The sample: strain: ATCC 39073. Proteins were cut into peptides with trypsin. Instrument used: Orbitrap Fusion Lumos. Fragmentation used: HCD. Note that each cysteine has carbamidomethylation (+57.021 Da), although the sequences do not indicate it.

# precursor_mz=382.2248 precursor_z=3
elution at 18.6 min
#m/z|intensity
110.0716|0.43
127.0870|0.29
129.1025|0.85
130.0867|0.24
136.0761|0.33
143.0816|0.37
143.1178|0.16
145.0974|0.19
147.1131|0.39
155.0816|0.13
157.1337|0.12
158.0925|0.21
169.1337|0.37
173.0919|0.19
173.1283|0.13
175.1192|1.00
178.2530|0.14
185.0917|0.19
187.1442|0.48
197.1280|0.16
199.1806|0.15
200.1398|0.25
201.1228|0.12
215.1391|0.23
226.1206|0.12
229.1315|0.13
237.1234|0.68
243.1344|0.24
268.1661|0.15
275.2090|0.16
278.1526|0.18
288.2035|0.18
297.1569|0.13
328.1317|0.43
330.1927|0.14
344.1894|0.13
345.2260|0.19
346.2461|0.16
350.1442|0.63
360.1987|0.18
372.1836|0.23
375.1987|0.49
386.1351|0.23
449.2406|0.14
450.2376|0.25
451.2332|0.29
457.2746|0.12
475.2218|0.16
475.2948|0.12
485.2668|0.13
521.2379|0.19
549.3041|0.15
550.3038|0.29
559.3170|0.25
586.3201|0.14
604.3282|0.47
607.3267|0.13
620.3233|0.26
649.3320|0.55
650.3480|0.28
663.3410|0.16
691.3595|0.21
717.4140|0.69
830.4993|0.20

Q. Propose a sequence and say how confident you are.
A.
1. AAATIIEEAKK, confident, 99%

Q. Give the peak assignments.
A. {"y1": 147.1131, "y2": 275.2090, "y3": 346.2461, "y4": 475.2948, "y5": 604.3282, "y6": 717.4140, "y7": 830.4993, "b2": 143.0816, "y1-H2O": 129.1025, "y1-NH3": 130.0867, "y4-H2O": 457.2746, "y5-H2O": 586.3201, "b4-H2O": 297.1569}